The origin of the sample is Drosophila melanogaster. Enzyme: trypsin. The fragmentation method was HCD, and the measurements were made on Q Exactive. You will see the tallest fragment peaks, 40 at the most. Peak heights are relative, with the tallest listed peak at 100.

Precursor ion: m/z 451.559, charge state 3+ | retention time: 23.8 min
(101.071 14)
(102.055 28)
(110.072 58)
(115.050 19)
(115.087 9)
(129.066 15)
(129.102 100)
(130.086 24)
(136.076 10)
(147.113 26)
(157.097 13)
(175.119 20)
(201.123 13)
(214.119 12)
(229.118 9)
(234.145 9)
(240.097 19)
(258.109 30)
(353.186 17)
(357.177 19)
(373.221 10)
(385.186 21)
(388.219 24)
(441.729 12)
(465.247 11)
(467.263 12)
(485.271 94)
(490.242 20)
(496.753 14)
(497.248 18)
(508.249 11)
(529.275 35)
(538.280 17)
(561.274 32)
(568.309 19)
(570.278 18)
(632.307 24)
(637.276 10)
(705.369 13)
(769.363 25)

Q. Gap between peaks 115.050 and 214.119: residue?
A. The interval measures 99.069 and matches valine (V), residue mass 99.068.

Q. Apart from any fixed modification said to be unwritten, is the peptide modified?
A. Yes: oxidation on M8.

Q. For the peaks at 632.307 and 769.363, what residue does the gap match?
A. Peak-to-peak difference 137.056; matches histidine (H), residue mass 137.059.

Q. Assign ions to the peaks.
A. 129.102: y1-H2O+, 485.271: y5+, 110.072: imm(H), 561.274: y10-H2O++, 258.109: int EQ, 102.055: imm(E), 147.113: y1+, 769.363: y7+, 632.307: y6+, 388.219: y4+, 130.086: y1-NH3+, 385.186: y7++, 568.309: y6-CH4SO+, 115.050: b2+, 240.097: int EQ-H2O, 357.177: int VEQ, 570.278: y10++, 497.248: y9-NH3++, 538.280: y10-CH4SO++, 353.186: y7-CH4SO++, 496.753: y9-H2O++, 101.071: imm(Q), 157.097: int GV, 705.369: y7-CH4SO+, 201.123: int VE-CO, 214.119: b3+, 467.263: y5-H2O+, 441.729: y8++, 508.249: int EQIH, 234.145: y2+, 229.118: int VE

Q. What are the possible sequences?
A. GGVEQIHM[Oxidation]PPGSK 99%

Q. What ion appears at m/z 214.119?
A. mz=214.119; ion=b3+; description=the first 3 residues (GGV), charge 1+

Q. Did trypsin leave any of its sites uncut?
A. Missed cleavages: none.